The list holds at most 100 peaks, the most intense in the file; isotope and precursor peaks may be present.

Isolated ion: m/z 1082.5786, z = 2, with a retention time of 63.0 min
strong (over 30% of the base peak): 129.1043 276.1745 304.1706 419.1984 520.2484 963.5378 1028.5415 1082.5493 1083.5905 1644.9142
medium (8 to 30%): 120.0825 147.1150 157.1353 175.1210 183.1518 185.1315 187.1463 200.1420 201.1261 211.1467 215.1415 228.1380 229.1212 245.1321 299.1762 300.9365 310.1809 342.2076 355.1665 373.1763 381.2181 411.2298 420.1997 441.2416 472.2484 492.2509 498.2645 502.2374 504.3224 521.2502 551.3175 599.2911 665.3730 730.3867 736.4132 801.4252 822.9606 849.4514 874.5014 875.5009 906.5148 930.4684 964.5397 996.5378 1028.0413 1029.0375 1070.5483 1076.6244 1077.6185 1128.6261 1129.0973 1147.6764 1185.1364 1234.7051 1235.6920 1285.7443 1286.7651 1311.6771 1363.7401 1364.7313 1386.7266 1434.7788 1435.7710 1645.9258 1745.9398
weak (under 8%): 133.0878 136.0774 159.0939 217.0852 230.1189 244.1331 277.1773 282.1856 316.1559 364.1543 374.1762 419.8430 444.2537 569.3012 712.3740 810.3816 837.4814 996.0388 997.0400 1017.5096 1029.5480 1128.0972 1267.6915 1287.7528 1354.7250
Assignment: [Carbamidomethyl]-VFDTPLAESAIGGLANGLAYK, moderate, 75%
Fragment matches:
mz,ion
129.1043,a1
520.2484,b4
276.1745,a2
963.5378,y10
419.1984,b3
1644.9142,y17
304.1706,b2
1234.7051,y13
1363.7401,y14
1076.6244,y11
964.5397,y10 iso1
411.2298,internal PLAE
1645.9258,y17 iso1
381.2181,y3
1434.7788,y15
736.4132,y7
730.3867,b6
906.5148,y9
665.3730,y6
801.4252,b7
147.1150,y1
228.1380,internal IGG
930.4684,b8
310.1809,y2
185.1315,internal LA
521.2502,b4 iso1
299.1762,internal LAN
211.1467,internal PL
157.1353,internal LA-CO
498.2645,internal PLAES
120.0825,imm. F
822.9606,y17^2
1435.7710,y15 iso1
1077.6185,y11 iso1
183.1518,internal PL-CO
502.2374,b4-H2O
599.2911,b5-H2O
420.1997,b3 iso1
492.2509,a4
282.1856,internal PLA
364.1543,internal FDT
217.0852,internal DT
136.0774,imm. Y
569.3012,internal PLAESA
712.3740,b6-H2O
1017.5096,b9
277.1773,a2 iso1

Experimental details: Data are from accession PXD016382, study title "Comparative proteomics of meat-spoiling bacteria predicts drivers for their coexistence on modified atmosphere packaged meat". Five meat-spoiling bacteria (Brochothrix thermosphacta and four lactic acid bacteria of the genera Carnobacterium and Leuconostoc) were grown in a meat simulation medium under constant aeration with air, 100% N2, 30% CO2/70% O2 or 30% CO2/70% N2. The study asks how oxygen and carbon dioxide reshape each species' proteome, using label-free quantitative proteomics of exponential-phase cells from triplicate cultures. Digestion: trypsin. Data were collected with HCD fragmentation on Q Exactive HF-X.